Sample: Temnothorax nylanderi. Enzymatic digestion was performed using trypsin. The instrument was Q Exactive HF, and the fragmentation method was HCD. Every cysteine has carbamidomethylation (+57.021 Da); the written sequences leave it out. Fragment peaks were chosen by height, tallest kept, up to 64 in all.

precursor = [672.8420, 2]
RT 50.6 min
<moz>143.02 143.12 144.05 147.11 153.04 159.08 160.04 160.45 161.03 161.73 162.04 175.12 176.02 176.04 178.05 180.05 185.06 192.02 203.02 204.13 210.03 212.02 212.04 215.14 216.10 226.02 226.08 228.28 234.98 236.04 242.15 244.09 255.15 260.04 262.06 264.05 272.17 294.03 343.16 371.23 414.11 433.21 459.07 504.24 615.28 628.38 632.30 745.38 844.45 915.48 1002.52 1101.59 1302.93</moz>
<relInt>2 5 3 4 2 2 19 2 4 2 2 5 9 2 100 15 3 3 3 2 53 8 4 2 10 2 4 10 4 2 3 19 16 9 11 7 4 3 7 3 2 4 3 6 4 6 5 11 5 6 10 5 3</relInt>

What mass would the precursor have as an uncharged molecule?
1343.669 Da, which is the difference m/z − 1.00728 multiplied by 2.

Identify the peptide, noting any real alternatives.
{"NEVSAVIQANDGK": "99%"}

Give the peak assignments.
| m/z | ion |
|---|---|
| 147.11 | y1 |
| 204.13 | y2 |
| 216.10 | a2 |
| 226.08 | b2-H2O |
| 244.09 | b2 |
| 343.16 | b3 |
| 371.23 | int(SAVI) |
| 433.21 | y4 |
| 504.24 | y5 |
| 615.28 | y6-NH3 |
| 632.30 | y6 |
| 745.38 | y7 |
| 844.45 | y8 |
| 1002.52 | y10 |
| 1101.59 | y11 |

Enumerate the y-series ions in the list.
y1, y2, y4, y5, y6, y7, y8, y10 and y11.